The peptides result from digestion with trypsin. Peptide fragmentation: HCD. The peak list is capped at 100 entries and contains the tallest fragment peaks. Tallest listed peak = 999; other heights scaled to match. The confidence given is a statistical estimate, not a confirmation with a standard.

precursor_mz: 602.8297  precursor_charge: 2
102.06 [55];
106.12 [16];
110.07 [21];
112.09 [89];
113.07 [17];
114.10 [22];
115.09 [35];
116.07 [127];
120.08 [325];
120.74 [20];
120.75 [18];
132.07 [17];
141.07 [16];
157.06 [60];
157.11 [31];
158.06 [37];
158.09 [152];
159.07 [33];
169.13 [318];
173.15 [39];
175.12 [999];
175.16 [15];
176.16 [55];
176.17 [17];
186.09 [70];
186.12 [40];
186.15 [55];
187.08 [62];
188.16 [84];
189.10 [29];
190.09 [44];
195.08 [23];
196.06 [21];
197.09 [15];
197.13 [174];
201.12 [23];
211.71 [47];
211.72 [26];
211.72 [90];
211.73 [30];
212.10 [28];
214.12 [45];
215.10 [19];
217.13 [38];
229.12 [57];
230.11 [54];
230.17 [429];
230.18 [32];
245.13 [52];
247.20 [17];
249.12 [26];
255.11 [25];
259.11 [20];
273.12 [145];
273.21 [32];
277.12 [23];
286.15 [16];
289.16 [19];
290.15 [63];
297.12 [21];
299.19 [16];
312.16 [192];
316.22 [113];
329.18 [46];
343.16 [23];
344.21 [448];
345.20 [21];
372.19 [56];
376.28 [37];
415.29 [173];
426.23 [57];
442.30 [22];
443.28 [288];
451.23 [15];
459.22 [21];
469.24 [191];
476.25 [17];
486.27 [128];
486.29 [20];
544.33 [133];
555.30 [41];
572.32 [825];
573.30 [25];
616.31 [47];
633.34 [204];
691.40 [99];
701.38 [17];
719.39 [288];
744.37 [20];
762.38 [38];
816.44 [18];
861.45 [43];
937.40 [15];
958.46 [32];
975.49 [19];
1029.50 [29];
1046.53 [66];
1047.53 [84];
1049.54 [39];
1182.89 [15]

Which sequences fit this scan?
[+229.1629]-NVEFPVDR - confident

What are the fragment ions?
Imm-E: 102.06
Imm-R-NH3: 112.09
Imm-F: 120.08
y1-H2O: 157.11
y1-NH3: 158.09
int(PV-CO): 169.13
y1: 175.12
int(PV): 197.13
int(VE-CO): 201.12
int(VD): 215.10
int(FP-CO): 217.13
int(VE): 229.12
whole tag: 230.17
int(FP): 245.13
int(EF-CO): 249.12
int(EF-H2O): 259.11
y2-NH3: 273.12
int(EF): 277.12
y2: 290.15
int(PVD): 312.16
a1: 316.22
b1: 344.21
y3-NH3: 372.19
a2: 415.29
b2: 443.28
int(FPVD): 459.22
y4-NH3: 469.24
y4: 486.27
a3: 544.33
b3-NH3: 555.30
b3: 572.32
y5-NH3: 616.31
y5: 633.34
a4: 691.40
b4-H2O: 701.38
b4: 719.39
y6-H2O: 744.37
y6: 762.38
b5: 816.44
y7: 861.45